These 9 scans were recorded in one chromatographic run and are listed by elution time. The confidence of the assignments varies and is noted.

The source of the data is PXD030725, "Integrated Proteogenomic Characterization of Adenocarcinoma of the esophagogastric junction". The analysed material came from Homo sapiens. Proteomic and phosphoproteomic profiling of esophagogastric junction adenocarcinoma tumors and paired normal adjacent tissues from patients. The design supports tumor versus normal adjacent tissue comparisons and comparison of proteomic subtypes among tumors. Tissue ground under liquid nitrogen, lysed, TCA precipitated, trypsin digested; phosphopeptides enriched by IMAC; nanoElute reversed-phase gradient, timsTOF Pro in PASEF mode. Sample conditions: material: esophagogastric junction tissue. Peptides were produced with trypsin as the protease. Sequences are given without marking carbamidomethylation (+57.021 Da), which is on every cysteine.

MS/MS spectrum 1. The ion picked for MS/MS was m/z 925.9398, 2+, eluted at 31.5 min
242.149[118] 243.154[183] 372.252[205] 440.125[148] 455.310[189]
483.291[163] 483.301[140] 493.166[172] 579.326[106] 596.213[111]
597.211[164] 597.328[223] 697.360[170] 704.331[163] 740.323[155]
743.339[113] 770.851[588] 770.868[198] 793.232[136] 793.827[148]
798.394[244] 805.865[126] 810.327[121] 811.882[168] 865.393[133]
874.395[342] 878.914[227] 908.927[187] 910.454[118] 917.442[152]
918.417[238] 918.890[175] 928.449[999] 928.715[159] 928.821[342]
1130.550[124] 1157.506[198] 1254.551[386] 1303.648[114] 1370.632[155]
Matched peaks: {"1254.551": "y13", "597.328": "b5", "1157.506": "y12", "483.291": "b4", "740.323": "y15-NH3^2+", "917.442": "precursor-NH3^2+", "242.149": "b2", "579.326": "b5-H2O"}
Peptide: LQLQNPPAIHGSGSGSCQ
Confidence in the match: about even
Alternatives: none close

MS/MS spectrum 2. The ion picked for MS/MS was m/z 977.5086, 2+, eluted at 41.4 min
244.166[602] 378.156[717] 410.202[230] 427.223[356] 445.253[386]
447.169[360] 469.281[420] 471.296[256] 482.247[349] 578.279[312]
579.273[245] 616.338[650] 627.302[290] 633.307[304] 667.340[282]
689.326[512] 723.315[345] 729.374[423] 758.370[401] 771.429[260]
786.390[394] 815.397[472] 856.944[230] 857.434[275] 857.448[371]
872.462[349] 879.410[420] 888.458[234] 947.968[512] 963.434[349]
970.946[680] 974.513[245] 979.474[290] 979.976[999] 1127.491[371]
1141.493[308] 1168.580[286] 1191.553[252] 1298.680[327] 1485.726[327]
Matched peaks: {"616.338": "y6", "244.166": "y2", "469.281": "y5", "857.448": "y20^2+ isotope", "427.223": "b4", "1485.726": "b17", "1168.580": "b14", "410.202": "b4-NH3", "856.944": "y20^2+"}
Peptide: LQQGAGAGAGGAQTGLFPGAPK
Confidence in the match: highly likely
Alternatives: none close
Calculated monoisotopic mass: 1953.0068 Da; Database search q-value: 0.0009; Taxon: Homo sapiens

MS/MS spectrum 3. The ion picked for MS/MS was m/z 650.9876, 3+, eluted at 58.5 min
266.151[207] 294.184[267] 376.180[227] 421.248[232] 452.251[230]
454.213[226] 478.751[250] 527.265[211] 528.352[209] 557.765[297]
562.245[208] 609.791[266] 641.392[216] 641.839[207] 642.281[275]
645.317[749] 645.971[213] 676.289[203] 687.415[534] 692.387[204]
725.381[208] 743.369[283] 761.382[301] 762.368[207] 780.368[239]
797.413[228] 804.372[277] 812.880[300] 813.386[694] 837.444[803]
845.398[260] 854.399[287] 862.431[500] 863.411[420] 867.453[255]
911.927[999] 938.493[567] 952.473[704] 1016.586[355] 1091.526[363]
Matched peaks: {"911.927": "y15^2+", "837.444": "y6", "645.317": "precursor-NH3^3+", "952.473": "y7", "862.431": "b8", "863.411": "y14^2+", "761.382": "b7", "812.880": "y13^2+", "557.765": "b10^2+", "854.399": "y14-H2O^2+", "743.369": "b7-H2O", "804.372": "y13-NH3^2+", "642.281": "b11-NH3^2+", "845.398": "b8-NH3", "421.248": "y3", "762.368": "y12^2+"}
Peptide: KPTTEGFTHDWMVFVR
Confidence in the match: almost certain
Alternatives: none close
Calculated monoisotopic mass: 1949.9458 Da; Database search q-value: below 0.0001; Taxon: Homo sapiens

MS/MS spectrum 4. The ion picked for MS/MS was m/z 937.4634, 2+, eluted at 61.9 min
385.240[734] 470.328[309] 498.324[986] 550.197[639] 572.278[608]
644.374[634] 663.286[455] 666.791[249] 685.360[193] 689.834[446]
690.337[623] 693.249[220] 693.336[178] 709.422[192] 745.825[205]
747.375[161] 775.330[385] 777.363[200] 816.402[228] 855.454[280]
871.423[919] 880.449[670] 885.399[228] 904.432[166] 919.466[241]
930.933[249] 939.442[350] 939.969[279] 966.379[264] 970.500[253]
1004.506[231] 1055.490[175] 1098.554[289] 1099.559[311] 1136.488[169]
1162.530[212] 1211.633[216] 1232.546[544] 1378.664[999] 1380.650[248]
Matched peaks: {"871.423": "y8", "550.197": "b4", "572.278": "y5", "663.286": "b5", "1099.559": "y10 isotope", "1098.554": "y10", "970.500": "y9", "1211.633": "y11", "685.360": "y6", "904.432": "b7"}
Peptide: M[+15.9949]LCEILQVGELPNEGR
Confidence in the match: highly likely
Alternatives: none close
Calculated monoisotopic mass: 1872.9074 Da; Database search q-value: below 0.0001; Taxon: Homo sapiens

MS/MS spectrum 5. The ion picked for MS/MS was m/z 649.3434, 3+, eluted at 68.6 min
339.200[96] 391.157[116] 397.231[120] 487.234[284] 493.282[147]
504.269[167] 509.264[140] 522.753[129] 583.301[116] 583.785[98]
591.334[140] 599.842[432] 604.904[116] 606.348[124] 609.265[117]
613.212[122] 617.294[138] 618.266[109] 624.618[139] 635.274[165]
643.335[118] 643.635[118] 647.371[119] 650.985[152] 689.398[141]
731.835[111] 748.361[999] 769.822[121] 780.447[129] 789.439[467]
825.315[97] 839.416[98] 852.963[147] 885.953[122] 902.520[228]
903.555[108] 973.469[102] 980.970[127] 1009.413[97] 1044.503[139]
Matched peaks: {"748.361": "b7", "789.439": "y7", "599.842": "y11^2+", "487.234": "b9^2+", "902.520": "y8", "504.269": "y4", "635.274": "b6", "591.334": "y11-NH3^2+", "1044.503": "b10", "522.753": "b10^2+", "647.371": "y12-H2O^2+", "643.335": "precursor-H2O^3+", "973.469": "b9", "339.200": "LPQ internal"}
Peptide: EHGPDVLPQALTALEVTR
Confidence in the match: highly likely
Alternatives: none close
Calculated monoisotopic mass: 1945.0269 Da; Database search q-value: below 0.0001; Taxon: Homo sapiens

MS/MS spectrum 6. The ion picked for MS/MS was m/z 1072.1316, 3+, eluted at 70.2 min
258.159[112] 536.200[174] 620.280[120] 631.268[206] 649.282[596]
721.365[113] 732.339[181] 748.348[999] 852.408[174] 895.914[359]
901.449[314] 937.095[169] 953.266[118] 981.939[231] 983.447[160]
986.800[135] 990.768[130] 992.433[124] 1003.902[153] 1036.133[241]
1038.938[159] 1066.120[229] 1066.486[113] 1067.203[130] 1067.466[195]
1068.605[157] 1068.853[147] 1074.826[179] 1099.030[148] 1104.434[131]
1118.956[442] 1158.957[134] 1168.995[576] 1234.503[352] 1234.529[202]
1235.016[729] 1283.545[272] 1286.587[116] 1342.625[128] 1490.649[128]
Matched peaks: {"748.348": "b6", "649.282": "b5", "1118.956": "y18^2+", "901.449": "y8", "1283.545": "y21^2+", "1066.120": "precursor-H2O^3+", "631.268": "b5-H2O", "536.200": "b4", "1038.938": "y17^2+", "990.768": "y24^3+"}
Peptide: EDYQLVMVCDGDWEHCYLPSAFSQHK
Confidence in the match: about even
Alternatives: none close

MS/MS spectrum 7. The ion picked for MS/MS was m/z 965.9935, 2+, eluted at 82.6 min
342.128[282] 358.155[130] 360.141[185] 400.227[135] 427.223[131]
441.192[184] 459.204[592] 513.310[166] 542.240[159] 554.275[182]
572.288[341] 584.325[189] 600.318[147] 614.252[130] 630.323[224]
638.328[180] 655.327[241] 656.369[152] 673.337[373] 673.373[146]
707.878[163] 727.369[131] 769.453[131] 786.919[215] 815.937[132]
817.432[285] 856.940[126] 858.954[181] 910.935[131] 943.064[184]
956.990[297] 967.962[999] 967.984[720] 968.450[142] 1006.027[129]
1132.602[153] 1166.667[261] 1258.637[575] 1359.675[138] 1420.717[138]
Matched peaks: {"459.204": "b4", "1258.637": "y11", "673.337": "b6", "572.288": "b5", "956.990": "precursor-H2O^2+", "342.128": "b3-H2O", "655.327": "b6-H2O", "360.141": "b3", "441.192": "b4-H2O", "554.275": "b5-H2O", "1359.675": "y12"}
Peptide: EETVLTPVEVAIEDMQK
Confidence in the match: highly likely
Alternatives: none close
Calculated monoisotopic mass: 1929.9605 Da; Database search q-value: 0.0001; Taxon: Homo sapiens

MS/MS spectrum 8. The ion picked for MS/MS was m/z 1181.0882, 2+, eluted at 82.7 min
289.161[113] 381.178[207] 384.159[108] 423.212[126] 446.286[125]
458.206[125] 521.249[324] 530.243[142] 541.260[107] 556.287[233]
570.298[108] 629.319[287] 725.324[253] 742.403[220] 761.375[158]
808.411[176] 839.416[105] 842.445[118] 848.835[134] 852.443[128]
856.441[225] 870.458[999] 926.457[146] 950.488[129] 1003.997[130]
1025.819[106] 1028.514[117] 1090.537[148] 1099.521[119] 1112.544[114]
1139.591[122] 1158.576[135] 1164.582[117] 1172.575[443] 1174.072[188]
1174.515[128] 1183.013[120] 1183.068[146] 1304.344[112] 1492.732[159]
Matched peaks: {"1172.575": "precursor-NH3^2+", "521.249": "y5", "725.324": "b6-NH3", "950.488": "y10", "289.161": "y3"}
Peptide: QNVDVWLWQLEGSSVVTMGGR
Confidence in the match: about even
Alternatives: ALIVASRGSTSAYTKSGYCVNR, less likely
Another sequence also explains some of the peaks.

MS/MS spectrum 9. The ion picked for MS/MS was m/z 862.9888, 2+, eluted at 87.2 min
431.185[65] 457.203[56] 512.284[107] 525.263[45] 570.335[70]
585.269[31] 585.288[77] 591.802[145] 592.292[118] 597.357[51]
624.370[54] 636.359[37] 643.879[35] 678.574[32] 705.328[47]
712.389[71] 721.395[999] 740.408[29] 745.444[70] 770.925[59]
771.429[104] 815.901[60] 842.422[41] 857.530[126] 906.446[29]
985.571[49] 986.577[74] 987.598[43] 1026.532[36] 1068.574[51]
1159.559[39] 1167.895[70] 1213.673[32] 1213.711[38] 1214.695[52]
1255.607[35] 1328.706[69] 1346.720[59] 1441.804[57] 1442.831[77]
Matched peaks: {"721.395": "y12^2+", "857.530": "y7", "512.284": "b5", "771.429": "y13^2+ isotope", "712.389": "y12-H2O^2+", "770.925": "y13^2+", "1441.804": "y12", "985.571": "y8", "1213.711": "y10", "585.269": "PMVEQ internal", "740.408": "b7"}
Peptide: ALVPMVEQLFSHLLK
Confidence in the match: highly likely
Alternatives: none close
Calculated monoisotopic mass: 1723.9695 Da; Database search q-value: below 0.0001; Taxon: Homo sapiens